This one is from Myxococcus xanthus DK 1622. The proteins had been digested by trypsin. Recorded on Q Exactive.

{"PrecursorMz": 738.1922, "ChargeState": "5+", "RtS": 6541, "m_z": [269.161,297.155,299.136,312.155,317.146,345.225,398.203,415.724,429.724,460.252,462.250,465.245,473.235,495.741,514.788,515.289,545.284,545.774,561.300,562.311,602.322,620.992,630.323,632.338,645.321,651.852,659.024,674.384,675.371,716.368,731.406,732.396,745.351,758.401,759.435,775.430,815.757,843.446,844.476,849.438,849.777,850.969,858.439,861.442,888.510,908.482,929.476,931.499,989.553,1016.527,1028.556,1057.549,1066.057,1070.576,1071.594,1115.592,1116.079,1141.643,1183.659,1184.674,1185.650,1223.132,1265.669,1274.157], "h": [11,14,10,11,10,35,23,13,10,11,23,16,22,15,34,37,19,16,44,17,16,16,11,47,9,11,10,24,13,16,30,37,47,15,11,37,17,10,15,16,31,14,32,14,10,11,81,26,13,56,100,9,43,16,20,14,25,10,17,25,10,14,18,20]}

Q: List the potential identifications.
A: KEMLQDIAVLTGGTVVSEDLGHKFETLTLTDLGR
P(correct): 0.99

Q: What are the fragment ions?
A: y3 = 345.225 | y4 = 460.252 | y5 = 561.300 | y6 = 674.384 | y7 = 775.430 | y8 = 888.510 | y9 = 989.553 | y11 = 1265.669 | y15(2+) = 850.969 | y16(2+) = 908.482 | y18(2+) = 1016.527 | y19(2+) = 1066.057 | y20(2+) = 1115.592 | y23(2+) = 1223.132 | y23(3+) = 815.757 | y24(3+) = 849.438 | b5 = 630.323 | b6 = 745.351 | b7 = 858.439 | b7(2+) = 429.724 | b8 = 929.476 | b8(2+) = 465.245 | b9 = 1028.556 | b10 = 1141.643 | y7-NH3 = 758.401 | y19-NH3(2+) = 1057.549 | b10-H2O(2+) = 562.311 | int(TGGT) = 317.146 | y24(3+) isotope = 849.777

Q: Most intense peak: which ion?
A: Peak m/z 1028.556 -> b9: the first 9 residues (KEMLQDIAV), charge 1+.